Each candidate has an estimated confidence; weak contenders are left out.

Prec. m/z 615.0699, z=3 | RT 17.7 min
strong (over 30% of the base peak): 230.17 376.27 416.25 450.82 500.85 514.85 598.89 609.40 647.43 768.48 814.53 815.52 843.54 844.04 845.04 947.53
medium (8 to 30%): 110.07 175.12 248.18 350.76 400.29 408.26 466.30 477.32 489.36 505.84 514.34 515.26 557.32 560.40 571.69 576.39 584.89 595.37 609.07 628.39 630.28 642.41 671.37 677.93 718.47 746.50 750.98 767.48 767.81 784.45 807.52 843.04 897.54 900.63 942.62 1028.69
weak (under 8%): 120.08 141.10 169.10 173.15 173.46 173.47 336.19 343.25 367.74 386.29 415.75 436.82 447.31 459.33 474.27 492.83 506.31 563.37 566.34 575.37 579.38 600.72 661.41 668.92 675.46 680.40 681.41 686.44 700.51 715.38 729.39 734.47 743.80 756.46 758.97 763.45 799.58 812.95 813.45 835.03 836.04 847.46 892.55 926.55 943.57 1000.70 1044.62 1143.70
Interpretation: [TMT6plex]-IK[TMT6plex]VTQPASALK[TMT6plex] - near certain
PTMs: a TMT 6/10/11-plex tag on the N-terminus, a TMT 6/10/11-plex tag on K2 and a TMT 6/10/11-plex tag on K11 | Elemental formula: C76[13C]12H154N17[15N]3O21 | Precursor mass error: -1.8 ppm | Bond coverage: 10 of 10 | Source protein: Nucleoporin NUP170 (NUP170, G0S7B6) | Residues: 499-509 | Residues the ladder does not order: none
Fragment ions: internal PA-CO (141.10), internal PA (169.10), cleaved tag (230.17), b_1 (343.25), b_2++ (350.76), y_1 (376.27), b_3++ (400.29), y_6++ (408.26), b_4++ (450.82), y_2 (489.36), b_5-H2O++ (505.84), b_5++ (514.85), y_3 (560.40), b_6++ (563.37), b_7++ (598.89), parent-H2O+++ (609.07), parent-NH3+++ (609.40), b_8++ (642.41), y_4 (647.43), b_9-H2O++ (668.92), b_9++ (677.93), internal K[TMT6plex]VTQ (686.44), b_2 (700.51), y_5 (718.47), b_10++ (734.47), y_10++ (750.98), b_3 (799.58), y_6 (815.52), b_4 (900.63), y_7-NH3 (926.55), y_7 (943.57), b_5 (1028.69), y_8 (1044.62)

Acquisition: Sampled organism(s): Thermochaetoides thermophila. Conditions of this sample: strain: CGMCC 3.17990; material: mycelium; medium: CCM medium; time: 3 days growth; temperature: 30, 50 and 55 °C mixed in one TMT set; fraction: 16. Digestion: trypsin. Spectra were acquired by HCD fragmentation; the instrument was Q Exactive Plus.